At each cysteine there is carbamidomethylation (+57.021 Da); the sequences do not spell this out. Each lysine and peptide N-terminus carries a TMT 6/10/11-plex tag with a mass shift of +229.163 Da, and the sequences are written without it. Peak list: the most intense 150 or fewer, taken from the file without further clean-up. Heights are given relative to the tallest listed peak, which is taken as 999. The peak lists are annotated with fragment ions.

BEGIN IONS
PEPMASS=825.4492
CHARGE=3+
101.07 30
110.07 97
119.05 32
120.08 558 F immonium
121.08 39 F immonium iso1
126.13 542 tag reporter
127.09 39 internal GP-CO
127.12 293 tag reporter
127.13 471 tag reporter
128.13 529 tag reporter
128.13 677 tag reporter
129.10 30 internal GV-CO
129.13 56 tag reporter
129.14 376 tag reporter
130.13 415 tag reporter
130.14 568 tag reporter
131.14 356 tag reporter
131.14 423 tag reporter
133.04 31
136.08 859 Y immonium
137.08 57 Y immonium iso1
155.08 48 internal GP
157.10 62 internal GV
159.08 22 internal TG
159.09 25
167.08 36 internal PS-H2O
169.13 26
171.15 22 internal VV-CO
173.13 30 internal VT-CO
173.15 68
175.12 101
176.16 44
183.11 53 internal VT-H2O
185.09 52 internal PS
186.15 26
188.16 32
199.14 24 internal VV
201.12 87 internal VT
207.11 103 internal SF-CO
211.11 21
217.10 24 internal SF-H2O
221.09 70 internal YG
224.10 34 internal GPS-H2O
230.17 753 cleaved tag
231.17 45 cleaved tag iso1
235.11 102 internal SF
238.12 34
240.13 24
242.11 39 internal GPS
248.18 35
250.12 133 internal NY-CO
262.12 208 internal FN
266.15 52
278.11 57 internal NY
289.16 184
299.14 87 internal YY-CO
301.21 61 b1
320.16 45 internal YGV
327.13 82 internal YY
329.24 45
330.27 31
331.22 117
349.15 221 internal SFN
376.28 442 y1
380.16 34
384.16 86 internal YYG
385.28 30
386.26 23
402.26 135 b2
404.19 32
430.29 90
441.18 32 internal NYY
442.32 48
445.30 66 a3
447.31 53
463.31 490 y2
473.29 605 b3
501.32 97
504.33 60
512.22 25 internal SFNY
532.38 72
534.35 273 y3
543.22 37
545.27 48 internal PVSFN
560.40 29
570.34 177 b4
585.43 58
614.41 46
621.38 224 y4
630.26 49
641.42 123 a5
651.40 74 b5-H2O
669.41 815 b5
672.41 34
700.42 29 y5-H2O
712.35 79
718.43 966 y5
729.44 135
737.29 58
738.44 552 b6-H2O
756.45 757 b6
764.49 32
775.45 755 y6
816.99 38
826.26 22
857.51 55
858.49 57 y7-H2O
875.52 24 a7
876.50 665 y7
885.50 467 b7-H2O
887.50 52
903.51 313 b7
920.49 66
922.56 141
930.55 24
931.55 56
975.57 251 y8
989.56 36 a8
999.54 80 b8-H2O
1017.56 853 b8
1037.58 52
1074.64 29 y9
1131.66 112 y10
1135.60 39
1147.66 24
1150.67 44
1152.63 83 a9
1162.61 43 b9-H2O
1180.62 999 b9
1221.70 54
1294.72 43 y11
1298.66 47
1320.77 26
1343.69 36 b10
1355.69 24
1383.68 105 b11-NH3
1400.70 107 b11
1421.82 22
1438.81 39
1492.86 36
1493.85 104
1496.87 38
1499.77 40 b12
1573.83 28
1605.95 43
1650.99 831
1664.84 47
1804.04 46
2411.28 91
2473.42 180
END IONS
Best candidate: ATAPVSFNYYGVVTGPSASK
Reliability: confident
Formula: C108[13C]8H178N24[15N]2O33; Mass error: -0.0 ppm; Share of listed intensity explained: 82%; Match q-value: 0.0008; Organism: Homo sapiens; Order not shown by the fragments: none

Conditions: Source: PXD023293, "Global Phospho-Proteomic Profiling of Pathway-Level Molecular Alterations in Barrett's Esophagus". The sample material stems from Homo sapiens. Proteins were proteolysed with trypsin. Tandem mass spectra were obtained on Q Exactive HF-X. Processing: isotope clusters collapsed and converted to charge 1; other peaks left as measured.